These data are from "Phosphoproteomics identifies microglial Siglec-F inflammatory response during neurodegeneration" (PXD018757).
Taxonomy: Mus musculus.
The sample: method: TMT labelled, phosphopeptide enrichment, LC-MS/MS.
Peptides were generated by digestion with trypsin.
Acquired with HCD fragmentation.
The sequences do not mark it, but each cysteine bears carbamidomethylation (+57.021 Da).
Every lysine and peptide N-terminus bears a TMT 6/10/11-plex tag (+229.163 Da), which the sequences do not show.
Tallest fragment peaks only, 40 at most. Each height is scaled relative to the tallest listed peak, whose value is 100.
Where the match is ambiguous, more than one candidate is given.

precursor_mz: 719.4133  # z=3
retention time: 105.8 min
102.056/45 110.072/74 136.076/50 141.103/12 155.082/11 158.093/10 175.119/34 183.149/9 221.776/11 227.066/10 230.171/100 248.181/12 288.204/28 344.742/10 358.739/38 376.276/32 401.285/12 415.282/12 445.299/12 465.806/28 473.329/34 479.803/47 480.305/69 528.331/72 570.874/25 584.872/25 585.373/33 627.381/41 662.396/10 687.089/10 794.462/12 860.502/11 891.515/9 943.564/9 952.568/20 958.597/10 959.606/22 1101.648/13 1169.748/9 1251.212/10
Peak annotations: 175.12 = y1; 288.20 = y2; 627.38 = y5; 358.74 = b2++; 415.28 = b3++; 958.60 = b4; 479.80 = b4++; 528.33 = b5++; 584.87 = b6++; 158.09 = y1-NH3; 102.06 = immonium E; 230.17 = whole tag; 585.37 = b6++ 13C
Candidates:
1. KELEPLPPS(+79.97)PLELR | 99%
Elemental formula: C90[13C]8H165N20[15N]2O29P; Precursor mass error: +5.6 ppm; Explained intensity: 47%; Backbone bonds with an ion: 8 of 13; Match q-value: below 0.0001; From protein: Adhesion G protein-coupled receptor B1 (Adgrb1, Q3UHD1); Position in protein: 1544-1557; Species: Mus musculus; Neutral mass: 2155.218 Da; Order not shown by the fragments: K1-E2, P7-S9, P10-E12